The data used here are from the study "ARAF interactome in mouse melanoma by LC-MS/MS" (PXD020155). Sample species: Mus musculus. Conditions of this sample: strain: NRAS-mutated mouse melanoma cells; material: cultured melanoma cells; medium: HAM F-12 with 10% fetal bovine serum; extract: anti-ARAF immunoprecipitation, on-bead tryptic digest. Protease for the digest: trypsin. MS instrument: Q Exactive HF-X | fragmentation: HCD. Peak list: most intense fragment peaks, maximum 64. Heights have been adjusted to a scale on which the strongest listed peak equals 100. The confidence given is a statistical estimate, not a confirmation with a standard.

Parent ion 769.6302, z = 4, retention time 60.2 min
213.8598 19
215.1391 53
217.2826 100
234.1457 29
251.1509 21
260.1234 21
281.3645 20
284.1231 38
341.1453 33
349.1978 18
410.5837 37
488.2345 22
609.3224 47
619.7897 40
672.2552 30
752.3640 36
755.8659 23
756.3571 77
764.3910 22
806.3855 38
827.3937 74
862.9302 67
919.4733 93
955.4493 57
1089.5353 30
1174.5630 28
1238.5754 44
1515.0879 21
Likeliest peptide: TLASQDDKPLNYGHALLPGEGAAM[+15.9949]AEYVK (strong, 90%)
Modifications: oxidation on M24; Monoisotopic mass: 3074.5019 Da; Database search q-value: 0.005; Protein match: NF-kappa-B-activating protein (Nkap, Q9D0F4); Taxon: Mus musculus; Order not shown by the fragments: T1-L2, A3-A15, P18-E20, A25-K29
What each peak is: 215.1391 b2, 284.1231 PGE internal, 341.1453 PGEG internal, 609.3224 y5, 619.7897 y12^2, 756.3571 y6, 806.3855 b15^2, 827.3937 y7, 862.9302 b16^2, 919.4733 b17^2, 955.4493 y9, 1089.5353 b21^2, 1174.5630 y12-64, 1238.5754 y12